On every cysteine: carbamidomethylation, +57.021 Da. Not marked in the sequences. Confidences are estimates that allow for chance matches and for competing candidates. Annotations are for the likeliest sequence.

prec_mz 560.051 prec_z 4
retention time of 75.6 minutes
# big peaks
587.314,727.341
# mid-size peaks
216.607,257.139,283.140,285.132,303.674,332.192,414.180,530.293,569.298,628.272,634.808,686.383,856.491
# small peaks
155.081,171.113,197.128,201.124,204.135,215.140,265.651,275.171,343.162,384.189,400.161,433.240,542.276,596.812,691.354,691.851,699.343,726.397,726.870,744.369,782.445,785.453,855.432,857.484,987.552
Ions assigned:
- 155.081: internal PG
- 171.113: internal AV
- 204.135: y2
- 257.139: a2
- 265.651: y6++
- 275.171: y3
- 283.140: internal PGQ
- 285.132: b2
- 332.192: y4
- 384.189: internal PTGAG
- 400.161: b3
- 414.180: internal PGQM
- 433.240: y5
- 530.293: y6
- 587.314: y7
- 628.272: b5
- 634.808: b11++
- 686.383: y8
- 691.354: b12++
- 691.851: b12++ M+1
- 699.343: a6
- 726.870: b13++
- 727.341: b6
- 785.453: y9
- 855.432: b7
- 856.491: y10
Best match: HFDLDVKPGQMIAVVGPTGAGK, probability 99%
Elemental formula: C100H161N27O29S
Theoretical neutral mass: 2236.1674 Da
Share of listed intensity explained: 79%
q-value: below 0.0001
From protein: ABC transporter ATP-binding protein (IGS65_003640, A0AAX1K461)
Protein positions: 367-388
Species: Streptococcus mutans
Measured neutral mass: 2236.175 Da
Residues whose order the peaks leave open: H1-F2, L4-D5, P8-M11, G21-K22

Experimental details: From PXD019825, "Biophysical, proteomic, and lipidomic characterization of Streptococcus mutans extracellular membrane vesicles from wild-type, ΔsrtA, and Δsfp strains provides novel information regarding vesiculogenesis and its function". Organism: Streptococcus mutans serotype C. The sample: material: cytoplasmic membrane; medium: Terleckyj defined medium; genotype: wild type. Digestion enzyme: trypsin. Tandem mass spectra were obtained on Q Exactive HF.